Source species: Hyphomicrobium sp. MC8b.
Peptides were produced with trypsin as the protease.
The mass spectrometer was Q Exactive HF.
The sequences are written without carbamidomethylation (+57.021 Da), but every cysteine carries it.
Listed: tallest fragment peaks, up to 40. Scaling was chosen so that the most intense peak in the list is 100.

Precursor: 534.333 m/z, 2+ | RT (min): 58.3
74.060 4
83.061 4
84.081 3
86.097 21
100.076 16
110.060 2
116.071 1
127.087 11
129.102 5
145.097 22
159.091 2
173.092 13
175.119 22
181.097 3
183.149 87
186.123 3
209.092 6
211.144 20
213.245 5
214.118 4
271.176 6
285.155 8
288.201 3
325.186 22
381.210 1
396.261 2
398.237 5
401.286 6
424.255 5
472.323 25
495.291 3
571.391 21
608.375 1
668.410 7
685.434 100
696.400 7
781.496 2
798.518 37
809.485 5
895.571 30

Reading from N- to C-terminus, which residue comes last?
R, that is, arginine.

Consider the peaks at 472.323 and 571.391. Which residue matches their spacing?
The spacing of 99.068 matches valine (V), whose residue mass is 99.068.

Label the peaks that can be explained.
y1 = 175.119, y2 = 288.201, y3 = 401.286, y4 = 472.323, y5 = 571.391, y6 = 685.434, y7 = 798.518, y8 = 895.571, b2 = 173.092, y2-17 = 271.176, y6-17 = 668.410, y7-17 = 781.496, a2 = 145.097, int. PI-28 = 183.149, int. NV-28 = 186.123, int. PI = 211.144, int. NV = 214.118, int. NVA = 285.155, int. PIN = 325.186, int. INVA = 398.237, int. PINV = 424.255, int. PINVA = 495.291, int. PINVAL = 608.375, imm. T = 74.060, imm. L/I = 86.097

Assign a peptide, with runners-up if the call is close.
1. ATPINVALIR - almost certain